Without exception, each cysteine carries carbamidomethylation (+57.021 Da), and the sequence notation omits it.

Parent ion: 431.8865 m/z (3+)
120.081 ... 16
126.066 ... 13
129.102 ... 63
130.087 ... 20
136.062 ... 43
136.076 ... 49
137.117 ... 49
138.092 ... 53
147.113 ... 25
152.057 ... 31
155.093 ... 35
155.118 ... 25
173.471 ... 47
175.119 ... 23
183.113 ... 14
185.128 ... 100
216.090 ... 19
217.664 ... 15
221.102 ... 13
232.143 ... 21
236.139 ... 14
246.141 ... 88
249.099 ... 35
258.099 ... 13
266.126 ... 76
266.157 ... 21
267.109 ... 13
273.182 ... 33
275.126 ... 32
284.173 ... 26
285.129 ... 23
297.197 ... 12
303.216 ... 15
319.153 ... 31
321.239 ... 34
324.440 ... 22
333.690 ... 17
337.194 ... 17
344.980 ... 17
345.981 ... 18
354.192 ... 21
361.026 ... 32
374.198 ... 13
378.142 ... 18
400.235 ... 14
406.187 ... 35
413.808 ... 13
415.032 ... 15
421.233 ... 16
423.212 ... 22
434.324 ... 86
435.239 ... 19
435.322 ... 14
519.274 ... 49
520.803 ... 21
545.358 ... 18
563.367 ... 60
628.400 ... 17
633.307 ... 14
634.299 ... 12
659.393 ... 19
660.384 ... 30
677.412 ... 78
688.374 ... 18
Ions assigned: y1 = 185.128, y3²⁺ = 217.664, b2-NH3 = 249.099, b2 = 266.126, y4-H2O²⁺ = 273.182, b3-H2O = 319.153, y2 = 321.239, b4-H3PO4 = 406.187, y3 = 434.324, y3 13C = 435.322, b5-H3PO4 = 519.274, y4-H2O = 545.358, y4 = 563.367, b6-H3PO4 = 633.307, y5-H2O = 659.393, y5-NH3 = 660.384, y5 = 677.412
Peptide: HQAS[Phospho]INELK[Label:13C(6)15N(2)]R[Label:13C(6)15N(4)]
Posterior probability: 99%
Formula: C38[13C]12H87N12[15N]6O19P | Monoisotopic mass: 1292.6357 Da | Bond coverage: 6 of 9 | Species: Homo sapiens

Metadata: Taxon: Homo sapiens. These spectra were measured on Orbitrap Fusion.